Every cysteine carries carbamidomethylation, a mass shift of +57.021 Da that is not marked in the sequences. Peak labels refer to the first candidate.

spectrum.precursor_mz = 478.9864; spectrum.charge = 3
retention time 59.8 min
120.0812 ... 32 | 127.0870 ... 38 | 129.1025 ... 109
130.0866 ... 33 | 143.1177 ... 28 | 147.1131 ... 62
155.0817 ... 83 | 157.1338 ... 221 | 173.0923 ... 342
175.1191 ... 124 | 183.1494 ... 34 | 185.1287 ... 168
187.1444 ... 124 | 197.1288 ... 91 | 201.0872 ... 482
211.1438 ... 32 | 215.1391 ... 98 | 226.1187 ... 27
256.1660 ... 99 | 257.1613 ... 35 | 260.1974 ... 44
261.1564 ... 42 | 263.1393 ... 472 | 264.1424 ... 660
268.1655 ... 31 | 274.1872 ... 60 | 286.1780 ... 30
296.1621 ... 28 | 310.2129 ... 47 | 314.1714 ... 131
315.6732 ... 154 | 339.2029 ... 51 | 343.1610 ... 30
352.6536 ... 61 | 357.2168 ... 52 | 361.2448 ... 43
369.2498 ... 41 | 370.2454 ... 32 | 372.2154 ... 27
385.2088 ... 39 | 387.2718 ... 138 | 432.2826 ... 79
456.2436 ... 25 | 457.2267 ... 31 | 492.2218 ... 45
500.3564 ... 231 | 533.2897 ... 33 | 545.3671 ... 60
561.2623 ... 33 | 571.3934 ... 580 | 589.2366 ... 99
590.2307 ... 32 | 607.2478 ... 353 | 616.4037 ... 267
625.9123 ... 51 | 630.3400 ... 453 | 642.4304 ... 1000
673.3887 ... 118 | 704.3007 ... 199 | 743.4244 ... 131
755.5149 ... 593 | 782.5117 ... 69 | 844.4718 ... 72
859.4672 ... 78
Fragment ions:
- 147.1131: y1+ +K
- 261.1564: y2+ +N
- 782.5117: y7+
- 625.9123: y12++
- 185.1287: b2+ +AL
- 256.1660: b3+ +A
- 129.1025: y1-H2O+
- 130.0866: y1-NH3+
- 357.2168: y3-NH3+
- 157.1338: a2+
Assignment: ALAVGLKPIVVINK - 90%
Modified residues: none
Formula: C68H123N17O16
Precursor error: +2.8 ppm
Intensity explained: 10%
Bonds covered: 5 of 13
Neutral mass: 1433.937 Da
Looks chimeric with: AEIAAILVR, charge 2, m/z 478.30; its peaks: y1+ 175.1191, b2+ 201.0872, y2+ 274.1872, b3+ 314.1714, b4+ 385.2088, y3+ 387.2718, b5+ 456.2436, y4+ 500.3564, y5+ 571.3934, y6+ 642.4304, y7+ 755.5149

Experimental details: Material from Moorella thermoacetica ATCC 39073 was analysed. Experimental condition: strain: ATCC 39073. Protein digestion was performed with trypsin. The mass spectrometer used was Orbitrap Fusion Lumos, with HCD as the fragmentation method.